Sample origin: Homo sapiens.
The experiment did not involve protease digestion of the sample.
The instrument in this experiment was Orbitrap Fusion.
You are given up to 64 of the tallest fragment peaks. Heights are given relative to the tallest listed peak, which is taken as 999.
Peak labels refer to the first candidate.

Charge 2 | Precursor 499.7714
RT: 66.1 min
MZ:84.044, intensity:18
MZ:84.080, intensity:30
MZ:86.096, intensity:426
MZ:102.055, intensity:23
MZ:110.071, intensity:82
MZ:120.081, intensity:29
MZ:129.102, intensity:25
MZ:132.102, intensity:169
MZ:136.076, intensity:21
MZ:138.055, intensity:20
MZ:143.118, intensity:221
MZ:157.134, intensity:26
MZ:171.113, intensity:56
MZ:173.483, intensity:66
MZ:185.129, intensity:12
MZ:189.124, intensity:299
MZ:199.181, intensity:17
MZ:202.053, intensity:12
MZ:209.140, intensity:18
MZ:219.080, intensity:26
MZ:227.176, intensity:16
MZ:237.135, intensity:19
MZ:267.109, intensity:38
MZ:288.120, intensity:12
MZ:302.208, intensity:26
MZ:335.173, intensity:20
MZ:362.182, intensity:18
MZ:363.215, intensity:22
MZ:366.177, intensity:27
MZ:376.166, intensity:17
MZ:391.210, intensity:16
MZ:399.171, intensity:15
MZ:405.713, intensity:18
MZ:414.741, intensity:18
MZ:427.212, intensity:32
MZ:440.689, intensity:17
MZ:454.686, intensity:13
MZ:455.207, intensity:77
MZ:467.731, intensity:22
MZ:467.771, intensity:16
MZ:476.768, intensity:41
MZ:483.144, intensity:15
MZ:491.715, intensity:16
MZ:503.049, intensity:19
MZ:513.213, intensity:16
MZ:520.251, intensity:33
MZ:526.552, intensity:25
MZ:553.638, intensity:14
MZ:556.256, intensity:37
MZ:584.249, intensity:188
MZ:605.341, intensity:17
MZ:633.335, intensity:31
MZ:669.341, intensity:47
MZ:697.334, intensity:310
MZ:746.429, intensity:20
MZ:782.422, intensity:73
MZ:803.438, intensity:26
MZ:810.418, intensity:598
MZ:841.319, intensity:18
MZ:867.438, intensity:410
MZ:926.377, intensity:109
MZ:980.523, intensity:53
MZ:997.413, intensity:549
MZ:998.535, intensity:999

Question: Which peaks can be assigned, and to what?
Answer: y1 132.102 | y2 189.124 | y3 302.208 | b2 219.080 | b4 455.207 | b5 584.249 | b6 697.334 | b7 810.418 | b7^2+ 405.713 | b8 867.438 | y2-18 171.113 | b4-64 391.210 | b5-64 520.251 | b6-64 633.335 | b8-64 803.438 | a4 427.212 | a5 556.256 | a6 669.341 | a7 782.422 | p-64^2+ 467.771 | p 998.535 | int. LL-28 199.181 | int. VH-28 209.140 | int. LL 227.176 | int. VH 237.135 | int. HE 267.109 | int. VHE 366.177 | int. M(ox)VHE 513.213 | imm. E-18 84.044 | imm. L/I 86.096 | imm. E 102.055 | imm. H 110.071

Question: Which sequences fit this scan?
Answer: AM(ox)VHELLGI (99%)

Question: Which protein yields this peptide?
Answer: Vacuolar protein sorting-associated protein 45 (VPS45, Q9NRW7), residues 234 to 242.